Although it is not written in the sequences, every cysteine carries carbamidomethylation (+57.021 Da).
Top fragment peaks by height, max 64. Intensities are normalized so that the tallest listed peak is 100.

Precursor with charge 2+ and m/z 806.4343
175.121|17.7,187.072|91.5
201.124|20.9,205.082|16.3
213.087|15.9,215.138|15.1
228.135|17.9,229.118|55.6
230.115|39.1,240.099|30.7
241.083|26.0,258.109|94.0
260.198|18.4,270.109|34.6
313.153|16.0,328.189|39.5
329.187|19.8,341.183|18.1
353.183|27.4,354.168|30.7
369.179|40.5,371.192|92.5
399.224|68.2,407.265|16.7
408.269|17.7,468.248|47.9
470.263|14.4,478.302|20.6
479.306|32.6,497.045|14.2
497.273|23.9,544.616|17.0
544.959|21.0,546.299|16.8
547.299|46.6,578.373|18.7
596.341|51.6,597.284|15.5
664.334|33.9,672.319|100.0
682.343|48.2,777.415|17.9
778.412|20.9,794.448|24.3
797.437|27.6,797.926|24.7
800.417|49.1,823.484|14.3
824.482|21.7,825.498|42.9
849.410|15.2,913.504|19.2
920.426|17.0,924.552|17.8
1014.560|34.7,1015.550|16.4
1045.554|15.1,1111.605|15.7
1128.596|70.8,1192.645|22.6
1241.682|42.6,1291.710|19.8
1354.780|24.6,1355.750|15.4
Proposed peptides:
- QELLNTLKPGDVVEG	0.99
PTMs: none | Formula: C70H118N18O25 | Theoretical neutral mass: 1610.8516 Da | Matched intensity: 61% | Bonds covered: 8 of 14 | Source protein: Small ribosomal subunit protein bS1 (rpsA, O67462) | Residues: 173-187 | Cleavage: one end was not made by the enzyme
Labelled peaks: 672.319 = y7; 258.109 = b2; 371.192 = b3; 187.072 = y2-18; 1128.596 = y11; 229.118 = int VE; 800.417 = y8; 682.343 = b6-17; 468.248 = int PGDVV; 1241.682 = y12; 369.179 = int PGDV; 328.189 = int VVE; 230.115 = a2; 1014.560 = y10; 270.109 = int PGD; 354.168 = b3-17; 240.099 = b2-18; 797.437 = p-18(2+); 353.183 = b3-18; 241.083 = b2-17; 797.926 = p-17(2+); 1354.780 = y13; 794.448 = b7-18; 201.124 = int VE-28; 1291.710 = b12-17; 913.504 = y9; 228.135 = int LN; 205.082 = y2; 215.138 = int TL; 470.263 = int ELLN

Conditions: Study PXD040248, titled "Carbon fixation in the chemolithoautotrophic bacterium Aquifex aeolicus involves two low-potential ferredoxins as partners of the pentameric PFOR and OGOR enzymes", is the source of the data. The biological source of the sample is Aquifex aeolicus. The sample: strain: VF5; material: cells; medium: SME mineral medium with thiosulfate under H2/CO2; time: late exponential phase; extract: total protein extract (5% SDS), S-Trap digestion. Digestion: trypsin. MS/MS on Q Exactive, fragmentation by HCD.